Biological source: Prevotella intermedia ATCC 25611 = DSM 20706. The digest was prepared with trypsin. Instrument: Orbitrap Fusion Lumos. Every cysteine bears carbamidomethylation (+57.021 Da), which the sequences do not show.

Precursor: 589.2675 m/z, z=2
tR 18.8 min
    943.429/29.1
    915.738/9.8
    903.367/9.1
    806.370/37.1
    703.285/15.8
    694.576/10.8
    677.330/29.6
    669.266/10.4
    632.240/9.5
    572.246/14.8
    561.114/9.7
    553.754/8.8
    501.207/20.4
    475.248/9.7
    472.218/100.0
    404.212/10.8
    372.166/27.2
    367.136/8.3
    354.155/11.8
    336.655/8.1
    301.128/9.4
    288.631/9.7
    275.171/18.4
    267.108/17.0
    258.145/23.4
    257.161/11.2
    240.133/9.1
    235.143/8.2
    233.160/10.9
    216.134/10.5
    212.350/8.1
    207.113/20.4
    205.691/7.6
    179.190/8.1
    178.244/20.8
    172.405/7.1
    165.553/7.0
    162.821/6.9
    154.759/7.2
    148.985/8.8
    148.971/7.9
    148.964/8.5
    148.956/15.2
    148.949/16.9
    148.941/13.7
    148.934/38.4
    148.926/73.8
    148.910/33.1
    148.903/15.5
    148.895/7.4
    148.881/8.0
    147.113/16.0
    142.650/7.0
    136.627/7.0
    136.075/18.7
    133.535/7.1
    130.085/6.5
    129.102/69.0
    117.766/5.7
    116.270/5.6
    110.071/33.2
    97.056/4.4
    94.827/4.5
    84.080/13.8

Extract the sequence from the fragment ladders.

With a charge of 2+, the precursor at m/z 589.2675 amounts to 1176.520 Da as a neutral molecule.

y ions in order from the C-terminus, measured from water plus a proton (19.018):
y1 147.113: +128.095 = K
y2 275.171: +128.058 = Q
y3 404.212: +129.041 = E
y4 475.248: +71.036 = A
y6 677.330: +202.082 = a gap, perhaps A + M, or T + T
y7 806.370: +129.040 = E
y8 943.429: +137.059 = H
Remaining mass between the last y ion and MH+: 234.10 = a gap, perhaps A + Y, or F + S, or H + P

b ladder from the N-terminus, baseline proton = 1.007:
b 372.166: +371.159 = a gap of unknown composition
b 501.207: +129.041 = E
b 572.246: +71.039 = A
b 703.285: +131.039 = M
b 903.367: +200.082 = a gap, perhaps A + E
From: last b ion; to: whole peptide (MH+ - H2O); difference: 256.15 = a gap, perhaps K + Q

Sequence with mass gaps: <234.10>HEAMAEQK.

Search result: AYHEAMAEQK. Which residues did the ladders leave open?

234.10 = AY (calculated 234.100)
The whole peptide comes to 1176.523 Da, against 1176.520 measured.

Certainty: confident
Annotation:
* 147.113 = y1
* 275.171 = y2
* 404.212 = y3
* 475.248 = y4
* 677.330 = y6
* 806.370 = y7
* 943.429 = y8
* 472.218 = y8 2+
* 553.754 = y9 2+
* 372.166 = b3
* 501.207 = b4
* 572.246 = b5
* 703.285 = b6
* 903.367 = b8
* 129.102 = y1-H2O
* 130.085 = y1-NH3
* 257.161 = y2-H2O
* 258.145 = y2-NH3
* 354.155 = b3-H2O
* 207.113 = a2
* 267.108 = internal-HE
* 301.128 = internal-YH
* 84.080 = imm. K-NH3
* 110.071 = imm. H
* 136.075 = imm. Y